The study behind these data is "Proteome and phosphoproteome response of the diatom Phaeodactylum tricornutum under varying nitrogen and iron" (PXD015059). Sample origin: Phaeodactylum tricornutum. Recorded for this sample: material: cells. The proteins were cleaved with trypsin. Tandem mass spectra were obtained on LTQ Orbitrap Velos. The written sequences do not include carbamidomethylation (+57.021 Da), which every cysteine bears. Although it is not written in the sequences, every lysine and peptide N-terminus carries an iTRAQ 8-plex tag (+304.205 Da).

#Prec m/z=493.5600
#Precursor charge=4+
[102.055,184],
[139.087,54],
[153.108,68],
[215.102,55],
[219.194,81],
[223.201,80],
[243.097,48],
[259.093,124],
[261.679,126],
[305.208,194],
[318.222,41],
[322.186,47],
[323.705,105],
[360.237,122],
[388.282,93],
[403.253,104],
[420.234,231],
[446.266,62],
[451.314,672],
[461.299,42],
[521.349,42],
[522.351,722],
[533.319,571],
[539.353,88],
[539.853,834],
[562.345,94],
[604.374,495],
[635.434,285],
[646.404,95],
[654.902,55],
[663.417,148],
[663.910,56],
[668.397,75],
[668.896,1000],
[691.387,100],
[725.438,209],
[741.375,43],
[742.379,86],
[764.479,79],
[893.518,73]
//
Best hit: DILKQ[Deamidated]ELAK
Match confidence: high, 99%
Precursor mass error: -3.6 ppm; Matched intensity: 81%; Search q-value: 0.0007; Neutral mass: 1970.211 Da
Annotated peaks:
mz,ion
668.90,b6²⁺
539.85,b4²⁺
522.35,y2
451.31,y1
533.32,b2
604.37,b5²⁺
635.43,y3
420.23,b1
725.44,b7²⁺
305.21,intact tag
102.06,immonium E
663.42,y6²⁺
261.68,y2²⁺
691.39,int KQ[Deamidated]E
646.40,b3
562.35,int KQ[Deamidated]
764.48,y4
893.52,y5
654.90,y6-NH3²⁺
318.22,y3²⁺